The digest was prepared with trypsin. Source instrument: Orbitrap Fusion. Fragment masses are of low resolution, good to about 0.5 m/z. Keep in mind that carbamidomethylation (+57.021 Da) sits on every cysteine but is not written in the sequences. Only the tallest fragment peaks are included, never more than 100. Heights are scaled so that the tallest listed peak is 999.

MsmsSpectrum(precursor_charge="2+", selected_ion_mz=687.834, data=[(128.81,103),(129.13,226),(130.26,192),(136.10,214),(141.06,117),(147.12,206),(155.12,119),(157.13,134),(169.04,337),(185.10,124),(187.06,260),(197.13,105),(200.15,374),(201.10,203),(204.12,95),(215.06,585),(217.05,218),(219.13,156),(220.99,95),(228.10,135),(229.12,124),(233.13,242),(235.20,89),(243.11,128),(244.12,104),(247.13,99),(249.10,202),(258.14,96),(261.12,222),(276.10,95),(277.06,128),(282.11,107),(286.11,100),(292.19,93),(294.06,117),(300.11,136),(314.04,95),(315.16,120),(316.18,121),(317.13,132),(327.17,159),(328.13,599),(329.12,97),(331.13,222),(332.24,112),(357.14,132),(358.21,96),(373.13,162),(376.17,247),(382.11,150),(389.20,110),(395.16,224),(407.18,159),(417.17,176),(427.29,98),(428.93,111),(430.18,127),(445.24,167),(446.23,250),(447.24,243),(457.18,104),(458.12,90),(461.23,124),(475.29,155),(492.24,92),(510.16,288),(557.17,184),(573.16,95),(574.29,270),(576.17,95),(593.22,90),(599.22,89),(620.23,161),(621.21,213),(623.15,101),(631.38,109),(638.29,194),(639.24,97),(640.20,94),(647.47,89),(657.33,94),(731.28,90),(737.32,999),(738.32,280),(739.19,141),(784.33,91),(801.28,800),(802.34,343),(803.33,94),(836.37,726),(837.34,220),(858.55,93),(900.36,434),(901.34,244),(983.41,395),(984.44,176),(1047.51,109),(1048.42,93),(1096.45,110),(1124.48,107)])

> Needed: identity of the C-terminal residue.
Lysine [K].

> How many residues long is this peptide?
11 residues long.

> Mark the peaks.
147.12 (y1), 294.06 (y2), 395.16 (y3), 510.16 (y4), 801.28 (y6), 900.36 (y7), 1047.51 (y8), 215.06 (b2), 328.13 (b3), 475.29 (b4), 574.29 (b5), 737.32 (b6), 276.10 (y2-18), 277.06 (y2-17), 620.23 (y5-18), 621.21 (y5-17), 197.13 (b2-18), 457.18 (b4-18), 187.06 (a2), 300.11 (a3), 638.29 (y5 or y10^2), 136.10 (imm. Y), 738.32 (b6 iso1), 802.34 (y6 iso1), 901.34 (y7 iso1)

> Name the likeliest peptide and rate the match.
VDLFVYQDTM[Oxidation]K
Reliability: secure

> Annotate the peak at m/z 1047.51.
m/z 1047.51, ion y8, the last 8 residues (FVYQDTMK), charge 1+.